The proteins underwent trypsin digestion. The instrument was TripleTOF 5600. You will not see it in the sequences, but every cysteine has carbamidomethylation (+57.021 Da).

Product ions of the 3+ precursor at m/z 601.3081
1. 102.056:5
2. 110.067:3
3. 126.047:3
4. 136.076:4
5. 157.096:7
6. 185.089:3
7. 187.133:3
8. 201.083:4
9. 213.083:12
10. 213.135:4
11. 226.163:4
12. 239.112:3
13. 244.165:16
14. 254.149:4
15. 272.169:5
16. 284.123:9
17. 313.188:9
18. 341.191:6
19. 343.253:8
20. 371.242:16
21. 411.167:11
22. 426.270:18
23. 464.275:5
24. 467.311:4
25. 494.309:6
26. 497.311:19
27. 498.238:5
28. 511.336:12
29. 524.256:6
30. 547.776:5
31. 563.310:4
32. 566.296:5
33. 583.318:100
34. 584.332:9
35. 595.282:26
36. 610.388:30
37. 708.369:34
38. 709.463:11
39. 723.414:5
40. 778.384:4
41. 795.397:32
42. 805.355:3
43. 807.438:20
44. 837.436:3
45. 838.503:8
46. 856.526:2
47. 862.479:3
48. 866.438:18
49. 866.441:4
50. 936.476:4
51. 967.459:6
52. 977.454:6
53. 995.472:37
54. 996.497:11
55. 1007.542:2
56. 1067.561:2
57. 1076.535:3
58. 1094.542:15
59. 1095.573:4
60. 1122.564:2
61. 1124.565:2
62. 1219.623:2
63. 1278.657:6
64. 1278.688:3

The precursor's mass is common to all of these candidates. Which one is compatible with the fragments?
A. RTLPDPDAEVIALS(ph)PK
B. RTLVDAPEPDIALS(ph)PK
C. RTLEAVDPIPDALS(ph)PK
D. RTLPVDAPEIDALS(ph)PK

Candidate A, RTLPDPDAEVIALS(ph)PK.

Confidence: very strong, 99%
What each peak is:
- y3-H3PO4^2+, 157.096
- y2, 244.165
- PDA internal, 284.123
- y3-H3PO4, 313.188
- b3, 371.242
- y3, 411.167
- y4-H3PO4, 426.270
- y5-H3PO4, 497.311
- b9^2+, 498.238
- y4, 524.256
- b10^2+, 547.776
- b5-NH3, 566.296
- b5, 583.318
- y5, 595.282
- y6-H3PO4, 610.388
- y6, 708.369
- y7-H3PO4, 709.463
- b7-NH3, 778.384
- b7, 795.397
- y7, 807.438
- y8-H3PO4, 838.503
- b8, 866.438
- y8, 936.476
- b9-H2O, 977.454
- b9, 995.472
- b10-H2O, 1076.535
- b10, 1094.542
- b12, 1278.657